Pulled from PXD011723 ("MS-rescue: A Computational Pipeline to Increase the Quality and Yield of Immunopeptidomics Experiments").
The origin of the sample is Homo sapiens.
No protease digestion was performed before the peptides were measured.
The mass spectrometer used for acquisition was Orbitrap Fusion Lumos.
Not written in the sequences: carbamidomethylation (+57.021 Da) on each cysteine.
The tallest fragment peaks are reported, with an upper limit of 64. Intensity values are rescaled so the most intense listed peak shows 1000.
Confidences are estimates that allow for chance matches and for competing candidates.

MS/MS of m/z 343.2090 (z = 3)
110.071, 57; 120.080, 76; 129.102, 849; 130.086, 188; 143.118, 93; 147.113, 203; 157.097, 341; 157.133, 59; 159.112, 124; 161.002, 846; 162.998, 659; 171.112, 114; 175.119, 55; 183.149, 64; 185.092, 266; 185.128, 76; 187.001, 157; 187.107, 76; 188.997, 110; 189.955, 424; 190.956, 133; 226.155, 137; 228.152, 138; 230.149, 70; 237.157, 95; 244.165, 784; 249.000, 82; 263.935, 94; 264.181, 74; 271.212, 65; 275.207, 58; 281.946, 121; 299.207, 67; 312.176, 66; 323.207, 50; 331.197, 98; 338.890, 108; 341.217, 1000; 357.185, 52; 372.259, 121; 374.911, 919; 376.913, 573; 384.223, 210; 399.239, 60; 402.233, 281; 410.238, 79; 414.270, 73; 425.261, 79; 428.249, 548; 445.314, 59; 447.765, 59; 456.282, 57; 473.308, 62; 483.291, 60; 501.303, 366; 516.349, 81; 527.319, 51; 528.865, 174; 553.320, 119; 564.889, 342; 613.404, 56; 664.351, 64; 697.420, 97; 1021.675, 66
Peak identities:
y1 +K	147.113
y2 +P	244.165
y3 +P	341.217
y3++	171.112
y4 +S	428.249
y5 +V	527.319
y7 +AV	697.420
b3 +TTK	331.197
b4 +A	402.233
b5 +V	501.303
y1-H2O	129.102
y1-NH3	130.086
y2-H2O	226.155
y3-H2O	323.207
y4-H2O	410.238
b2-H2O	185.092
b3-H2O++	157.097
b4-H2O	384.223
b5-H2O	483.291
a5	473.308
internal KAV	299.207
Assignment: TTKAVVSPPK - very high, 99%
Modifications: none | Precursor error: -2.1 ppm | Measured neutral mass: 1026.605 Da